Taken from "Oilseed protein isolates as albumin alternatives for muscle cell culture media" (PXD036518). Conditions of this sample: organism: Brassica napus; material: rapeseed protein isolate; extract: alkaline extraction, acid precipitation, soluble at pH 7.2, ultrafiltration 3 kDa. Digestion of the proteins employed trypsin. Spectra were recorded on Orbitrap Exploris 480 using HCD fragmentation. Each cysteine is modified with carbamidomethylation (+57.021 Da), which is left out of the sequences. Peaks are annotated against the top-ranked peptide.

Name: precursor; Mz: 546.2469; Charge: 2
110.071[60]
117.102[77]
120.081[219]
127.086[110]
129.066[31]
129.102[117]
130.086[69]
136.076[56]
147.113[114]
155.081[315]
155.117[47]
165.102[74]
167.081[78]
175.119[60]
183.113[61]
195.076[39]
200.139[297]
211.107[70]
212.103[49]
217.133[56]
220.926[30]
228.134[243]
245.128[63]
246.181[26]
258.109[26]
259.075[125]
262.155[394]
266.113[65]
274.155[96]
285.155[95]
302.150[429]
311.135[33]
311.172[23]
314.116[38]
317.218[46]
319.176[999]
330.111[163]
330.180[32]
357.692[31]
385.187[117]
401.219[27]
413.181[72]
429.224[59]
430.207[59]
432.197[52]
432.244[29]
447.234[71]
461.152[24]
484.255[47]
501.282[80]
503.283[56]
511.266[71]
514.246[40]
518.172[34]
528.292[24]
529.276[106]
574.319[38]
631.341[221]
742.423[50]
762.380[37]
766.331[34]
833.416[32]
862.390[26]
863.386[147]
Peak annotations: y7 = 631.34 | b3 = 330.11 | b2 = 259.08 | y1-H2O = 129.10 | y1 = 147.11 | y1-NH3 = 130.09 | b3-CH4SO = 266.11 | y5 = 503.28 | y3 = 317.22 | precursor-CH4SO²⁺ = 514.25 | b2-CH4SO = 195.08 | y6 = 574.32 | y8 = 762.38 | b5 = 518.17 | y9 = 833.42 | y4 = 432.24 | y2 = 246.18 | b4 = 461.15
Candidate sequences:
1) [-17.0265]-QM[+15.9949]AMGAADAVK: 99%
Mods: cyclisation to pyroglutamate on the N-terminus and oxidation on M2 | Calculated mass: 1090.4787 Da | Neutral mass: 1090.479 Da